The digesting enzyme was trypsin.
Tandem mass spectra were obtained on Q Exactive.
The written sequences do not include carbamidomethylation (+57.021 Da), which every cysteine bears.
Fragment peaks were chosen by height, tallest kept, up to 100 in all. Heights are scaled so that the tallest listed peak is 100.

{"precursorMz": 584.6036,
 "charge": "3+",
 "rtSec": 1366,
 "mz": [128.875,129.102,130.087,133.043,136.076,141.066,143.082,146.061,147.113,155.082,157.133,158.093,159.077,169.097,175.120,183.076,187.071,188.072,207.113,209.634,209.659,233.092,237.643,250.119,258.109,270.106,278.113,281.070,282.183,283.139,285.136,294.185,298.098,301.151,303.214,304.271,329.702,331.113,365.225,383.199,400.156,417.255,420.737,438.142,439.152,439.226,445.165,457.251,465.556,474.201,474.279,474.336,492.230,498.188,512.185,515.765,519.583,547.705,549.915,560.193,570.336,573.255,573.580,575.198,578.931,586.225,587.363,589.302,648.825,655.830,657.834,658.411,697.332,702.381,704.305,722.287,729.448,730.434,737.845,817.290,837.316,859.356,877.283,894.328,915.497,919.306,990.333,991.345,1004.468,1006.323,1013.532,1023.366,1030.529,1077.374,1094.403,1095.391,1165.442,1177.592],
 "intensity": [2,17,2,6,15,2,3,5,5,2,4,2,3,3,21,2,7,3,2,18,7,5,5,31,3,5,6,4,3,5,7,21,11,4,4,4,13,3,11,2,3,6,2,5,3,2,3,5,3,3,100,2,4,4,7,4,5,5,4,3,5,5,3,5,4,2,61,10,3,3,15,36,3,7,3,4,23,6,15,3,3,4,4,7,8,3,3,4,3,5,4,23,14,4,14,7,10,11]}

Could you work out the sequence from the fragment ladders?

Precursor m/z 584.6036, charge 3+, neutral mass 1750.789 Da.

Starting from water plus a proton (19.018), the y series reads from the C-terminus:
y1 175.120: +156.102 = R
y2 303.214: +128.094 = K
y3 417.255: +114.041 = N
y4 474.279: +57.024 = G
y5 587.363: +113.084 = L/I
y6 658.411: +71.048 = A
y7 729.448: +71.037 = A
y9 915.497: +186.049 = maybe A + D, or E + G; order not shown
y10 1030.529: +115.032 = D
y11 1177.592: +147.063 = F
Remaining mass between the last y ion and MH+: 574.20 = residues left unassigned

In the b series, reading runs from the N-terminus and begins at a proton (1.007):
b2 278.113: +277.106 = maybe N + Y; order not shown
b3 438.142: +160.029 = C(+57.02)
b4 575.198: +137.056 = H
b? 894.328: +319.130 = residues left unassigned
b? 1023.366: +129.038 = E
b? 1094.403: +71.037 = A
b? 1165.442: +71.039 = A

The complement of y 915.497 lies 57.02 from b 894.328: G

Combined: [gap 277.106]CHFDGEAALGNKR. These steps give only the mass of each gap. L stands for leucine or isoleucine, which have the same mass.

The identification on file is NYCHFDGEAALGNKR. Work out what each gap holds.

Gap 277.106 -> NY (277.106)
Peptide mass: 1750.785 Da (calculated).

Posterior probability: 99%
Peak labels:
474.28	y4
587.36	y5
658.41	y6
250.12	a2
729.45	y7
1023.37	b8
294.19	y5++
175.12	y1
657.83	y12++
737.85	y13++
136.08	immonium Y
1094.40	b9
1030.53	y10
329.70	y6++
365.23	y7++
298.10	internal-CH
1177.59	y11
1165.44	b10
589.30	y11++
915.50	y9
512.19	b8++
285.14	internal-HF
894.33	b7
187.07	internal-GE
417.26	y3
278.11	b2
133.04	immonium C(cam)
438.14	b3
237.64	y4++
457.25	y4-NH3
547.71	b9++
570.34	y5-NH3
575.20	b4
1006.32	b8-NH3
578.93	prec-NH3+++
877.28	b7-NH3
303.21	y2
1077.37	b9-NH3
515.77	y10++
560.19	internal-CHFD
648.83	y12-H2O++
258.11	internal-GEA
159.08	internal-GE-CO
439.15	b7-NH3++
143.08	internal-AA
445.17	internal-CHF
420.74	y8-H2O++
158.09	y1-NH3